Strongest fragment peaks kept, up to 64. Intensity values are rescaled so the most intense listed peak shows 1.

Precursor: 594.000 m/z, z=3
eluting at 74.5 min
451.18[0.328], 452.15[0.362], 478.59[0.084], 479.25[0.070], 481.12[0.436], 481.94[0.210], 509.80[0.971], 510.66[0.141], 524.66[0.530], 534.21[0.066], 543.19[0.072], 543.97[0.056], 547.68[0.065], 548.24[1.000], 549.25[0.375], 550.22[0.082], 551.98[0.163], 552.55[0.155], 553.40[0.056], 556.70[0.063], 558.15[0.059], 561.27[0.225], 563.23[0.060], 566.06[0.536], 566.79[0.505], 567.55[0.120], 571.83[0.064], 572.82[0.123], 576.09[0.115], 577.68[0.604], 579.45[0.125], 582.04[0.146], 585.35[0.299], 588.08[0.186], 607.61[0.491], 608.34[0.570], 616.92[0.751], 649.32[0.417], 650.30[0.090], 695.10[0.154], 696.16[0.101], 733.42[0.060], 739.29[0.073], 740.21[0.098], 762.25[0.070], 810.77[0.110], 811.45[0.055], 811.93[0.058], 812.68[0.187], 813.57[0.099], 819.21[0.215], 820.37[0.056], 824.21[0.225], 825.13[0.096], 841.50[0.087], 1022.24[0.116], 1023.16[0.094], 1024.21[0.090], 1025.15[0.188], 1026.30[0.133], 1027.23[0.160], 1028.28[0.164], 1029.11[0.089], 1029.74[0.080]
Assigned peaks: y1 at 451.18; y2 at 548.24; y3 at 649.32; y4 at 762.25; y5 at 819.21; y6^2+ at 478.59; y7^2+ at 543.19; b1 at 452.15; b3 at 695.10; b4 at 824.21; b5^2+ at 481.12; b6^2+ at 509.80; b7^2+ at 566.79; b8^2+ at 616.92; y7-H2O^2+ at 534.21; p-H2O^3+ at 588.08; y2 isotope at 549.25; y3 isotope at 650.30; y5 isotope at 820.37; b4 isotope at 825.13
Suggested sequence: (+304.21)-FNEEHGITPK(+304.21), probability 99%
Elemental formula: C68[13C]14H128N16[15N]4O23; Calculated monoisotopic mass: 1778.9812 Da; Bond coverage: 8 of 9; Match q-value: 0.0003; Measured neutral mass: 1778.978 Da

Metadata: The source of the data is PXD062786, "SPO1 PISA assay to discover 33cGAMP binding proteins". The sample was obtained from Bacillus phage SPO1. The study asks which proteins in Bacillus phage SPO1-infected cell lysate bind the bacterial immune signal 3′3′-cGAMP, as part of discovering the anti-CBASS protein Acb4. Lysates were incubated with buffer, 3′3′-cGAMP or 3′3′-cGG, heated across a temperature gradient, and the soluble proteins were compared by TMT-multiplexed proteome integral solubility alteration (PISA) proteomics. Sample details: material: phage-infected cell lysate; extract: soluble protein after heat treatment (PISA); multiplexed conditions: buffer control, 3′3′-cGAMP 200 µM, 3′3′-cGG 200 µM; heat gradient 48–58 °C. Enzyme: trypsin. Instrument: Orbitrap Eclipse, CID. Fragment m/z values are accurate only to about 0.5.